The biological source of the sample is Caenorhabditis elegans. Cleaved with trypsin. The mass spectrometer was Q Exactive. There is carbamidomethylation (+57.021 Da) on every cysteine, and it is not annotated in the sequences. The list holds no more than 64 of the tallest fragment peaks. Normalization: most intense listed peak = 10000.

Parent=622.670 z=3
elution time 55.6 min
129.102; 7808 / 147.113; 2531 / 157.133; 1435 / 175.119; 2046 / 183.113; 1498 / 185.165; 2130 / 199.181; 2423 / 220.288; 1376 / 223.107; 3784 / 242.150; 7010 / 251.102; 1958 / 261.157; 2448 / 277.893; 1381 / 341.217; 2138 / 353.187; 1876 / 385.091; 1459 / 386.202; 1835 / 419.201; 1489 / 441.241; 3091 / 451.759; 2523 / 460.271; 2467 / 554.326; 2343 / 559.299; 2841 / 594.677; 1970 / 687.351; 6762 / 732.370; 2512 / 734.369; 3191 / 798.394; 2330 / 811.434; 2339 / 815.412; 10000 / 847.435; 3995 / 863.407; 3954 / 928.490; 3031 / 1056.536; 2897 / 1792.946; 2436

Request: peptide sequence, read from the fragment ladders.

The neutral mass calculated from the precursor m/z 622.670 and charge 3+ is 1864.988 Da.

y series | from C-terminus | start H2O + H+ (19.018):
y1 175.119: +156.101 = R
y(n) 559.299: +384.180 = residues left unassigned
y(n) 687.351: +128.052 = Q
y(n) 815.412: +128.061 = Q
y(n) 928.490: +113.078 = L/I
y(n) 1056.536: +128.046 = Q
MH+ minus the last y ion: 809.46 = residues left unassigned

Stepping through the b ions from the N-terminus, beginning from a proton (1.007):
b2 242.150: +241.143 = perhaps L/I + Q (order unknown)
b4 441.241: +199.091 = perhaps A + Q (order unknown)
b5 554.326: +113.085 = L/I

Given the precursor mass, the b ion at 554.326 and the y ion at 1056.536 break bonds that are 256.14 apart: perhaps K + Q (order unknown)

That gives <gap 241.143><gap 199.091>L<gap 256.14>QLQQ<gap 384.180>R; these steps do not settle the rest. I and L are not distinguished.

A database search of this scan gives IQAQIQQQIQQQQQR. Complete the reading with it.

241.143 = IQ (calculated 241.143)
199.091 = AQ (calculated 199.096)
256.14 = QQ (calculated 256.117)
384.180 = QQQ (calculated 384.176)
Whole peptide: calculated 1864.987 Da, measured 1864.988.

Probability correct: 0.99
Explained peaks: [(175.119, "y1"), (559.299, "y4"), (687.351, "y5"), (815.412, "y6"), (928.490, "y7"), (1056.536, "y8"), (242.150, "b2"), (441.241, "b4"), (554.326, "b5"), (798.394, "y6-NH3")]